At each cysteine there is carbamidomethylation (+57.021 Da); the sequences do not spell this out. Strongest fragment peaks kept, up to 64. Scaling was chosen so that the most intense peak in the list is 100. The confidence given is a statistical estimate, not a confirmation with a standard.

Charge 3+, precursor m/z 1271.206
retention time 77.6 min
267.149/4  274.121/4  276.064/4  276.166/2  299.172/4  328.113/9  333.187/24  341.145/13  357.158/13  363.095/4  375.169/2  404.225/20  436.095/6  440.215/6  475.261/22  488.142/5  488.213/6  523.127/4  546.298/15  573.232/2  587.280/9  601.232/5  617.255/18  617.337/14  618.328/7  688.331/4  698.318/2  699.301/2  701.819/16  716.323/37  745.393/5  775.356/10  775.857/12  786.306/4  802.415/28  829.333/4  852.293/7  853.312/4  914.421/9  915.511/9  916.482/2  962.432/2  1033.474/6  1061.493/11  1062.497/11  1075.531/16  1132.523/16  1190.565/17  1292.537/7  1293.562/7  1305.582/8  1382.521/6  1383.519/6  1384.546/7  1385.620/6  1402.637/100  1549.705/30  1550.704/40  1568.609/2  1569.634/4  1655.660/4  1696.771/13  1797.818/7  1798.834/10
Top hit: VPDQFEPTFACCDSSCLTFFPDDCLGQAAAAGTR
Chance of being right: 0.99
Molecular formula: C162H239N43O56S4
Share of listed intensity explained: 87%
Cleavages seen: 21 of 33
Species: Phaeodactylum tricornutum
Order not fixed by the main ion series: V1-Q4, P7-T8, C11-L17, C24-L25, T33-R34
Ions assigned:
276.166  y2+ +TR
333.187  y3+ +G
404.225  y4+ +A
475.261  y5+ +A
546.298  y6+ +A
617.337  y7+ +A
745.393  y8+ +Q
802.415  y9+ +G
1075.531  y11+ +CL
1190.565  y12+ +D
1305.582  y13+ +D
1402.637  y14+ +P
701.819  y14++
1549.705  y15+ +F
775.356  y15++
1696.771  y16+ +F
1797.818  y17+ +T
440.215  b4+
587.280  b5+ +F
716.323  b6+ +E
914.421  b8+ +PT
1061.493  b9+ +F
1132.523  b10+ +A
1385.620  y14-NH3+
698.318  b6-H2O+
699.301  b6-NH3+
688.331  a6+
274.121  int(CL)
276.064  int(CD)
299.172  int(LGQ)
328.113  int(PDD)
341.145  int(PDQ)
357.158  int(CLT-H2O)
363.095  int(CDS)
375.169  int(CLT)
436.095  int(CCD)
488.142  int(PDDC)
488.213  int(PDQF)
523.127  int(CCDS)
601.232  int(PDDCL)
617.255  int(PDQFE)
775.857  y15++ iso1
1062.497  b9+ iso1
1550.704  y15+ iso1
1798.834  y17+ iso1

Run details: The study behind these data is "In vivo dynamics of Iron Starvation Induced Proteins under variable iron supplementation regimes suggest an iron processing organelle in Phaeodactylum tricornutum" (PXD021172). The sample was taken from Phaeodactylum tricornutum. Enzyme used for proteolysis: trypsin. The mass spectrometer used for acquisition was Q Exactive Plus.